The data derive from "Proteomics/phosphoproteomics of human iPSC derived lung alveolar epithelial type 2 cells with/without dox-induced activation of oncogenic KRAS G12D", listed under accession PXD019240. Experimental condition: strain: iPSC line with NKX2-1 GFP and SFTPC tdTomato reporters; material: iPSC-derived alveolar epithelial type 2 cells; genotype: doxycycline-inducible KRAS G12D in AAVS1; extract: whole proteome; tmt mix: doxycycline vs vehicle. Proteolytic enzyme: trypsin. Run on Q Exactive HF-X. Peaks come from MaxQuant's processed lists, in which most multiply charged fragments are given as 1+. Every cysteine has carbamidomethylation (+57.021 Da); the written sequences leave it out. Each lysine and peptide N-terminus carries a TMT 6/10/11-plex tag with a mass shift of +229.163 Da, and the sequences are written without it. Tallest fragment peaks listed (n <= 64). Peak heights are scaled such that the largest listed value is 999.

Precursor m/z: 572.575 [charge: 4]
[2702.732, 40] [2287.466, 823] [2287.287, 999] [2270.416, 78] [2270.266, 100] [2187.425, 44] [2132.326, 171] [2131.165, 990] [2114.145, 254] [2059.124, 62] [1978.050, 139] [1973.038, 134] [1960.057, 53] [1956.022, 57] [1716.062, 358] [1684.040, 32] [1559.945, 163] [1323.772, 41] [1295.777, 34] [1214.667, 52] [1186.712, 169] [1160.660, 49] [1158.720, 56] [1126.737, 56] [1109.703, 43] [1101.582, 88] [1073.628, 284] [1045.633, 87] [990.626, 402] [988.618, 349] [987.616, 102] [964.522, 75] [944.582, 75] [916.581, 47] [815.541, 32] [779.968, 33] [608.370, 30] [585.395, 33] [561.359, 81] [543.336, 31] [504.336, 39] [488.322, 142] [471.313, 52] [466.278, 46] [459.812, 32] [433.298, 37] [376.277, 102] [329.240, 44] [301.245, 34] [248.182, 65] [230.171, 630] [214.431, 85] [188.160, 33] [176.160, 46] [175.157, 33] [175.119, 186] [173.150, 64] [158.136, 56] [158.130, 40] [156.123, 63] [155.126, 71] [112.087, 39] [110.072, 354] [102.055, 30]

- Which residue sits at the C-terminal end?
  Arginine, written R.

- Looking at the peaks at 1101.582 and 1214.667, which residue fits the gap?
  The distance between the peaks is 113.085, which fits the residue mass of leucine or isoleucine (L/I), 113.084.

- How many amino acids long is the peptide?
  It contains 13 residues.

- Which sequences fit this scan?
  VKEEEIHSANKCR
Confidence: very high, 99%

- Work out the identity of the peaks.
  precursor = 2287.287, whole tag = 230.171, imm H = 110.072, b(5) = 1073.628, y(1) = 175.119, b(6) = 1186.712, y(7) = 1101.582, a(5) = 1045.633, b(4) = 944.582, y(6) = 964.522, a(6) = 1158.720, y(8) = 1214.667, b(1) = 329.240, b(7) = 1323.772, imm R-NH3 = 112.087, a(1) = 301.245, a(7) = 1295.777, b(3) = 815.541, imm E = 102.055

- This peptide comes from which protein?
  Rho guanine nucleotide exchange factor 10-like protein (ARHGEF10L, Q9HCE6), residues 701 to 713.